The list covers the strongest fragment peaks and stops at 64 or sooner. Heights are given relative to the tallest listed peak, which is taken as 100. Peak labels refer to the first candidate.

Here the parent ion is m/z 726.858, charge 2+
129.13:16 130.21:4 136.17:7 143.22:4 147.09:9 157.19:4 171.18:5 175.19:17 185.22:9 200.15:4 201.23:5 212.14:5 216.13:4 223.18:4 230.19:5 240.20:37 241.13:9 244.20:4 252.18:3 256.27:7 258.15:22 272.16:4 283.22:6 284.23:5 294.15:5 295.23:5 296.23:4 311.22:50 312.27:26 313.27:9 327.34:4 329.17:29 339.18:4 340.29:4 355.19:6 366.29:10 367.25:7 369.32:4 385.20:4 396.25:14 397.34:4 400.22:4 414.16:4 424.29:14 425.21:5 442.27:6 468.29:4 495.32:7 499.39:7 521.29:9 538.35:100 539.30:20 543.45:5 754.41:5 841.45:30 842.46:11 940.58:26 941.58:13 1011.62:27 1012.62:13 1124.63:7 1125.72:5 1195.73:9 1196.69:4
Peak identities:
175.19  y1 +R
538.35  y4 +PEH
754.41  y6 +TD
841.45  y7 +S
940.58  y8 +V
1011.62  y9 +A
1195.73  y11 +AL
258.15  b2 +EQ
329.17  b3 +A
442.27  b4 +L
1012.62  b10
157.19  y1-H2O
294.15  y2-H2O
521.29  y4-NH3
240.20  b2-H2O
311.22  b3-H2O
495.32  b5-H2O
230.19  a2
424.29  b4-H2O or y3-NH3
539.30  y4 isotope
842.46  y7 isotope
941.58  y8 isotope
1196.69  y11 isotope
Sequence: EQALAVSTDPEHR (99%)
PTMs: none; Formula: C60H97N19O23; Calculated monoisotopic mass: 1451.7005 Da; Explained intensity: 64%; Backbone bonds with an ion: 9 of 12; From protein: Coatomer subunit beta' (LOC409990, A0A7M7GEC3); Protein positions: 627-639; Protein's organism: Apis mellifera; Neutral mass: 1451.701 Da; Order taken from the database: E1-Q2, T8-D9, E11-H12

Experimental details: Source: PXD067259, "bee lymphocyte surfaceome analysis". The biological material was derived from Apis mellifera. Digestion: trypsin. Peptides were fragmented with HCD and the spectra were recorded on Orbitrap Exploris 240. Fragments were measured at unit resolution, so match them within 0.5 m/z.